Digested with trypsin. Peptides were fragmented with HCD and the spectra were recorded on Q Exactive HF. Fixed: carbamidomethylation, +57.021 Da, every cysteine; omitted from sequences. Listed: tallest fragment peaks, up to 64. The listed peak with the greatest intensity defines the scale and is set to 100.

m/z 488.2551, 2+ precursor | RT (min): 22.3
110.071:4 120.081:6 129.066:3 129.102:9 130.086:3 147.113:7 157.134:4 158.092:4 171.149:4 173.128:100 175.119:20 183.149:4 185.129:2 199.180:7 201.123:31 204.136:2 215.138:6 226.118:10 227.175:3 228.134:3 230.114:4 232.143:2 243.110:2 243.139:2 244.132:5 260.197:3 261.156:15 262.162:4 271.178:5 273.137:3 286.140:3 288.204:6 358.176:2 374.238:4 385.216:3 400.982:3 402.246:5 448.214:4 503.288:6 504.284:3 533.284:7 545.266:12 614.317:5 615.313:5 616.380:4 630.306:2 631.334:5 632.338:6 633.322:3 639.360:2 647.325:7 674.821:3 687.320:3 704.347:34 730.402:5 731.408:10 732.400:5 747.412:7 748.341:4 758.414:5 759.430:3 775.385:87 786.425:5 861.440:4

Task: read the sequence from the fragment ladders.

With m/z 488.2551 and charge 2+, the precursor has a neutral mass of 974.496 Da.

From a start of water plus a proton (19.018), the y ions read from the C-terminal end:
y1 175.119: +156.101 = R
y2 288.204: +113.085 = L/I
y3 402.246: +114.042 = N
y4 533.284: +131.038 = M
y5 647.325: +114.041 = N
y6 704.347: +57.022 = G
y7 775.385: +71.038 = A
Whole peptide (MH+) minus the last y ion: 200.12 = a gap that fits L/I + S, or T + V (order open)

The steps fix [gap 200.12]AGNMNLR, where a mass stands for residues that they leave open. Leu and Ile weigh the same, so both are written L.

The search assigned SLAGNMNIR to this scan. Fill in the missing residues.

The gap of 200.12 is SL, calculated 200.116.
Its calculated mass is 974.497 Da, and the precursor gives 974.496.

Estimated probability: 0.99
Assignments:
m/z 173.128: a2
m/z 775.385: y7
m/z 704.347: y6
m/z 201.123: b2
m/z 175.119: y1
m/z 647.325: y5
m/z 533.284: y4
m/z 288.204: y2
m/z 402.246: y3
m/z 271.178: y2-NH3
m/z 157.134: internal-LA-CO
m/z 158.092: y1-NH3
m/z 687.320: y6-NH3
m/z 228.134: internal-NI
m/z 385.216: y3-NH3
m/z 129.066: internal-AG
m/z 185.129: internal-LA
m/z 630.306: y5-NH3
m/z 243.110: internal-AGN